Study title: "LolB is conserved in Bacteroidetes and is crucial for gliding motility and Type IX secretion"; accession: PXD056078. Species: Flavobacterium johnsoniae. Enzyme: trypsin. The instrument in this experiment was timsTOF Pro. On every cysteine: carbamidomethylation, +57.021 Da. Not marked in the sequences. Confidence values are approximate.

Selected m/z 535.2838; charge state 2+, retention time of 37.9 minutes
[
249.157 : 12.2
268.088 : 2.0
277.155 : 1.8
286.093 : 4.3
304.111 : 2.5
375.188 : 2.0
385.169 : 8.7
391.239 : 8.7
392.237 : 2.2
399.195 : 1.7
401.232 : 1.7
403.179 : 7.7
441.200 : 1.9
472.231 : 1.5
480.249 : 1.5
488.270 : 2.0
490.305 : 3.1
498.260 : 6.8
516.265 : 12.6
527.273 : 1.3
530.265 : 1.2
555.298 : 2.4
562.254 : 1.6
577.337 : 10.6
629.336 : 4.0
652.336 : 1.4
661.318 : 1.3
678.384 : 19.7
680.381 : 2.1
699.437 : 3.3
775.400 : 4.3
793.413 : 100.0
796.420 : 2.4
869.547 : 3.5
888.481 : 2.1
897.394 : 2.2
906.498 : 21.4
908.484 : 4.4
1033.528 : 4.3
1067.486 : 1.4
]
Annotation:
249.157 → a2
277.155 → b2
391.239 → y3
490.305 → y4
562.254 → b5-H2O
577.337 → y5
661.318 → b6-H2O
678.384 → y6
775.400 → y7-H2O
793.413 → y7
888.481 → y8-H2O
906.498 → y8
Candidate sequences:
* YIDTSVLMK: 0.99
Elemental formula: C48H80N10O15S
Theoretical neutral mass: 1068.5525 Da
Precursor mass error: +0.5 ppm
Matched intensity: 67%
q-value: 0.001
From protein: Periplasmic chaperone for outer membrane proteins Skp (SAMN05444388_108179, A0A1M5RKK8)
Protein's organism: Flavobacterium johnsoniae
Order not shown by the fragments: L7-K9